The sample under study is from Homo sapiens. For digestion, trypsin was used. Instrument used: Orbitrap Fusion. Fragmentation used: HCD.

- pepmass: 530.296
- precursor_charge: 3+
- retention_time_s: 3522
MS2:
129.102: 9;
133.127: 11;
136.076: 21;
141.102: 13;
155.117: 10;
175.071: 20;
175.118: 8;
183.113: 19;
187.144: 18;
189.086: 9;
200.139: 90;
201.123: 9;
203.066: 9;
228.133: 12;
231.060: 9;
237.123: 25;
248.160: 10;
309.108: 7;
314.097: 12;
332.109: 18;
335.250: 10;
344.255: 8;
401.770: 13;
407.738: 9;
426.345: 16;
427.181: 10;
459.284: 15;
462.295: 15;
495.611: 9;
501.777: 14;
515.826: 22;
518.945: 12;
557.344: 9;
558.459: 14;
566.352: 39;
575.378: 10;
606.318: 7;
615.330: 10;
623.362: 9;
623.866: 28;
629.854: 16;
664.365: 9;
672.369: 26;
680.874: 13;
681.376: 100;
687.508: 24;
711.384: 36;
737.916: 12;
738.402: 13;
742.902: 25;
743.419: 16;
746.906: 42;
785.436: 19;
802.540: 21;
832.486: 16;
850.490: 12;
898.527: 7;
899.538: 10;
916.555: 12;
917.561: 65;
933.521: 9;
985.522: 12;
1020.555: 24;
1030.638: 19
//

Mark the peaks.
y3 +LR(+6.02)K(+4.03) 426.35, y4 +K(+4.03) 558.46, y5 +E 687.51, y5(2+) 344.26, y6 +D 802.54, y6(2+) 401.77, y7 +D 917.56, y7(2+) 459.28, y8 +I 1030.64, y8(2+) 515.83, y9(2+) +T 566.35, y10(2+) +D 623.87, y11(2+) +D 681.38, y12(2+) +L 737.92, b2 +NL 228.13, y1-18 133.13, y5-18(2+) 335.25, y7-18 899.54, y9-18(2+) 557.34, y11-18(2+) 672.37, a2 200.14, int. DD-28 203.07, int. DD 231.06, int. DDT-18 314.10, int. DDT 332.11

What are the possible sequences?
NLDDTIDDEK(+4.03)LR(+6.02)K(+4.03) [high]

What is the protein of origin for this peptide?
Polyadenylate-binding protein 4 (PABPC4, Q13310), residues 300 to 312.

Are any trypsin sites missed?
Missed cleavages: none.

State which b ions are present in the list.
b2.

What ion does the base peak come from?
Peak at m/z 681.376, assigned y11(2+): the last 11 residues (DDTIDDEKLRK), charge 2+.